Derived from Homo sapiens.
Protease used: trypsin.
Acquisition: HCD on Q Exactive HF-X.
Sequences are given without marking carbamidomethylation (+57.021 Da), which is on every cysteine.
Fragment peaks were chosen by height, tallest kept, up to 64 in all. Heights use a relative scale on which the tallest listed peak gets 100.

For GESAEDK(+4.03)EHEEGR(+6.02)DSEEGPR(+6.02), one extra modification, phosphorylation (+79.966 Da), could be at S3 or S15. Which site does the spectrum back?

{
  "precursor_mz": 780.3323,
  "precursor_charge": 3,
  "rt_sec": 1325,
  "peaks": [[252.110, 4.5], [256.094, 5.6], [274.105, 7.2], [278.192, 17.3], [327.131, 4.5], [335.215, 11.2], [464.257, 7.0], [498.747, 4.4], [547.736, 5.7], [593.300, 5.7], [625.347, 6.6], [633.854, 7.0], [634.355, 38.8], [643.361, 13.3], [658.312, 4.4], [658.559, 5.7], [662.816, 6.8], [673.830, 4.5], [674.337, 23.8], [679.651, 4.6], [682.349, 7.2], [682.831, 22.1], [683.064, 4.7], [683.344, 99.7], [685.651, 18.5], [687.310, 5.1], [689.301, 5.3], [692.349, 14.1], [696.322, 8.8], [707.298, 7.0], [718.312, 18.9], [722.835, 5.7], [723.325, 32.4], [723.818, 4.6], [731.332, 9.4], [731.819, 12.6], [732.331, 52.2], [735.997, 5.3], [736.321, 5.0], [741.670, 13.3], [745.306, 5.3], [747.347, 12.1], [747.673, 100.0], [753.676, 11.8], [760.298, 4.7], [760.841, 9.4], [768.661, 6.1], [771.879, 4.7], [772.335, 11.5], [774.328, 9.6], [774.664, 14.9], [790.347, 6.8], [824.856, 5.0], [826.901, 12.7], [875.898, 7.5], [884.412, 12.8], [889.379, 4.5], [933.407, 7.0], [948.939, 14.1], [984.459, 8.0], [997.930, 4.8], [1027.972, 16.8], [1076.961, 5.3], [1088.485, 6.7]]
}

Modified at S15: GESAEDK(+4.03)EHEEGR(+6.02)DS(+79.97)EEGPR(+6.02). Modification at S15 explains b3 at 274.105, y14++ at 875.898 and y15++ at 933.407; modification at S3 does not.

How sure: near certain
What each peak is: y2 = 278.192, y3 = 335.215, y4 = 464.257, y5 = 593.300, y6 = 760.298, y9++ = 547.736, y12++ = 745.306, y14++ = 875.898, y15++ = 933.407, y16++ = 997.930, y17+++ = 689.301, y18++ = 1076.961, y18+++ = 718.312, b3 = 274.105, b14++ = 790.347, y9-H3PO4++ = 498.747, y12-H3PO4++ = 696.322, y13-H3PO4++ = 760.841, y14-H3PO4++ = 826.901, y15-H3PO4++ = 884.412, y16-H3PO4++ = 948.939, y17-H3PO4++ = 984.459, y18-H3PO4++ = 1027.972, b3-H2O = 256.094, b4-H2O = 327.131, b15-H3PO4++ = 824.856, b16-H3PO4++ = 889.379, prec-H3PO4+++ = 747.673, prec-H2O+++ = 774.328, prec-NH3+++ = 774.664